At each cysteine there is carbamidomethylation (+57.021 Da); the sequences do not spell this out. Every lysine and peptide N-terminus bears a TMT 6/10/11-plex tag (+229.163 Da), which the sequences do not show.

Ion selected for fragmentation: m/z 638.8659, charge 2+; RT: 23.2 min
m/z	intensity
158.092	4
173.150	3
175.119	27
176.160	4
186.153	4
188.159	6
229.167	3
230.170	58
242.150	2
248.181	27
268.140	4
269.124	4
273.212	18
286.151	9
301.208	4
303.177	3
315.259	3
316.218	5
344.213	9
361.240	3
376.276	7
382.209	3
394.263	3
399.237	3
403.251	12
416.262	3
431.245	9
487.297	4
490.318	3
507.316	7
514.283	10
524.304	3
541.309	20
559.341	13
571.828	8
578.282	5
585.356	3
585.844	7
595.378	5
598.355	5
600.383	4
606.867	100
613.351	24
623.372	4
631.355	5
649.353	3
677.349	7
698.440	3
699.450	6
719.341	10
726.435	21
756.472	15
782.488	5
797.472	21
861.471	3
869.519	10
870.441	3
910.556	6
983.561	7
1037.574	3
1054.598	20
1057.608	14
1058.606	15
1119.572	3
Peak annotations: 158.092: y1-NH3, 175.119: y1, 230.170: cleaved tag, 286.151: y2-NH3, 303.177: y2, 316.218: a1, 344.213: b1, 399.237: y3-NH3, 403.251: a2, 416.262: y3, 431.245: b2, 487.297: y4, 514.283: b3-CH4SO, 578.282: b3, 600.383: y5, 606.867: prec-CH4SO++, 613.351: b4-CH4SO, 649.353: a4, 677.349: b4, 699.450: y6, 726.435: b5-CH4SO, 782.488: y7-CH4SO, 797.472: b6-CH4SO, 861.471: b6, 869.519: y8-CH4SO, 910.556: b7-CH4SO
What it could be: {"NSM[+15.9949]VLALQR": 0.99}
PTMs: oxidation on M3 | Mass error: +0.0 ppm | Explained intensity: 58% | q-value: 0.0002 | Protein: Glutathione S-transferase theta-2 (Gstt2, P30713) | Residues: 137-145 | Protein's organism: Rattus norvegicus

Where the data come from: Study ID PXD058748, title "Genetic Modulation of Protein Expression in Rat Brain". Sampled organism(s): Rattus norvegicus. The sample: material: whole brain. Proteolysis: trypsin. The instrument in this experiment was Orbitrap Fusion; ions were fragmented by HCD.